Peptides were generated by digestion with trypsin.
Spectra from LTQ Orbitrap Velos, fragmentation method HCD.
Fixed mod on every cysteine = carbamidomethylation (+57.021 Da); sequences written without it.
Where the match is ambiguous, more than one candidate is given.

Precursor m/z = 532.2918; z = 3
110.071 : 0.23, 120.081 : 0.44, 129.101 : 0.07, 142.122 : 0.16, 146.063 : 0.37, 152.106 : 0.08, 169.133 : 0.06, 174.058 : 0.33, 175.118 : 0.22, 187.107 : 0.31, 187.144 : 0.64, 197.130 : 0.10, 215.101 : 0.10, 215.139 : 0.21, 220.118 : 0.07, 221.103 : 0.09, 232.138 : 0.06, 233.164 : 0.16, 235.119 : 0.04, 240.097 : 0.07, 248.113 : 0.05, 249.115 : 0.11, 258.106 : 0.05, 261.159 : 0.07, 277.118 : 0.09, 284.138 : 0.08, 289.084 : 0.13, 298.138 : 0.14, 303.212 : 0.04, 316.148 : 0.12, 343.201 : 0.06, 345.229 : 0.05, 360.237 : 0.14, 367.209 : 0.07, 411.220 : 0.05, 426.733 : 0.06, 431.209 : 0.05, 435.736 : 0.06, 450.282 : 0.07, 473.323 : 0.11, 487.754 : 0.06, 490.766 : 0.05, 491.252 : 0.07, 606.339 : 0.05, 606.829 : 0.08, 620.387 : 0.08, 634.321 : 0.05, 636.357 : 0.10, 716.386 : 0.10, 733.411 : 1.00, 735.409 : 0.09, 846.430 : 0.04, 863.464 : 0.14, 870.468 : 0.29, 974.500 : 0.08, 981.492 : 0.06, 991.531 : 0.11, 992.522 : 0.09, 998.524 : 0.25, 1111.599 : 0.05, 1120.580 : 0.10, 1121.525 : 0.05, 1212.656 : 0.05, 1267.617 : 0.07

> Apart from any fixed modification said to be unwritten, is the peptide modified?
No, nothing to report.

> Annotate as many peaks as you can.
y2 +RK (303.212); y3 +G (360.237); y4 +L (473.323); y5 +F (620.387); y7 +EN (863.464); y8 +Q (991.531); y9 +E (1120.580); y10 2+ +F (634.321); b2 +LT (215.139); y1-H2O (129.101); y7-NH3 (846.430); y8-NH3 (974.500); y8-NH3 2+ (487.754); b2-H2O (197.130); a2 (187.144); internal TIFE (491.252); imm. F (120.081)

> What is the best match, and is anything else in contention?
LTIFEQENFLGRK (99%)